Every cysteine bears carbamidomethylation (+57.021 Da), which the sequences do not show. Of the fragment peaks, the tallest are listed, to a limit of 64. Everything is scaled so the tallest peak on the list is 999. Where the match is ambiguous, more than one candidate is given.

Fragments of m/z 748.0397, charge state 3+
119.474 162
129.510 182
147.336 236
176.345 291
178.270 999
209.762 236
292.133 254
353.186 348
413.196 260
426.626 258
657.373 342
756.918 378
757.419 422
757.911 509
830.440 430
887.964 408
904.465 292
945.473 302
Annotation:
830.440 → y_6
657.373 → y_10²⁺
756.918 → y_12²⁺
887.964 → y_14²⁺
945.473 → y_15²⁺
353.186 → b_3
757.419 → y_12²⁺ M+1
Assignment: [Gln->pyro-Glu]-QLQDDFAQLLQEREQLER (90%)
Mass error: -2.4 ppm; Share of listed intensity explained: 42%; Cleavages seen: 5 of 17; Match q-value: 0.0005; Species: Homo sapiens; Residues the ladder does not order: Q1-Q3, D5-F6, A7-Q8, L9-E12, R13-R18

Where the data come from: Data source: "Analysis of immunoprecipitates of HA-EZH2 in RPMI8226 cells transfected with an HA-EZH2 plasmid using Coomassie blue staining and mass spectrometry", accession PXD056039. Sample: Homo sapiens. Sample conditions: strain: RPMI8226; material: myeloma cell line immunoprecipitate; genotype: transfected with HA-EZH2 plasmid; treatment: anti-HA immunoprecipitation (bait HA-EZH2); extract: anti-HA immunoprecipitate, SDS-PAGE gel band, trypsin digest. The enzyme used for digestion was trypsin. Fragment spectra were generated by HCD and measured on LTQ Orbitrap.